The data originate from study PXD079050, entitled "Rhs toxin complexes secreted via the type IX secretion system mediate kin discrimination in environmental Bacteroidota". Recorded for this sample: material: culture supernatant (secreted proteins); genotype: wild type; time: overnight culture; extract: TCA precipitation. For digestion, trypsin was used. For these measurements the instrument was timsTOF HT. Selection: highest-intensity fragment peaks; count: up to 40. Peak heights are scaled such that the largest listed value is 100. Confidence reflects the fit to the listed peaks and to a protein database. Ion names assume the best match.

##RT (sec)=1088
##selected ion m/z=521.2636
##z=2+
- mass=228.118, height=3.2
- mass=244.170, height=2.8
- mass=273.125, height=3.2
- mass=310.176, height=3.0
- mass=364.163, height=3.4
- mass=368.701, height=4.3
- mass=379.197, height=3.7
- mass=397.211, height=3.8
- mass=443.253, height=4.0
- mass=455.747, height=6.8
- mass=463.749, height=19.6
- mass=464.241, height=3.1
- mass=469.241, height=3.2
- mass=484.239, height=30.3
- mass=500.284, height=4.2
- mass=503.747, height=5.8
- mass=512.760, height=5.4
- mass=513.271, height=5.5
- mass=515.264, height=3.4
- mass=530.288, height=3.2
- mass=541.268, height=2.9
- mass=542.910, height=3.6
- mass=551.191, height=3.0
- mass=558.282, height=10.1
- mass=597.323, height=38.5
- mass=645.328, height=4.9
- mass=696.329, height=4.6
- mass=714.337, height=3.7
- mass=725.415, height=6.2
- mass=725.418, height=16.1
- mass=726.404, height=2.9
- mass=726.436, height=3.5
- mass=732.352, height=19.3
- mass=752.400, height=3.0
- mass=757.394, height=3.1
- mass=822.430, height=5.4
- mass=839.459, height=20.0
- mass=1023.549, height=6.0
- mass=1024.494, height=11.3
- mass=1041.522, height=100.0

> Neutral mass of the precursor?
Multiplying (m/z − 1.00728) by 2 gives a neutral mass of 1040.513 Da.

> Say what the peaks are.
1041.522 precursor, 597.323 y5, 484.239 y4, 839.459 y7, 463.749 y8(2+), 732.352 b7, 725.418 y6, 558.282 b5, 822.430 y7-NH3, 397.211 y3, 714.337 b7-H2O, 379.197 y3-H2O, 530.288 a5, 310.176 y2

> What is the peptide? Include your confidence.
DSNKLSSYK
Match probability: 99%
Close rivals: none close

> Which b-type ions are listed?
b5 and b7.

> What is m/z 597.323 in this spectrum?
The annotation at m/z 597.323 is y5, which stands for the last 5 residues (LSSYK), charge 1+.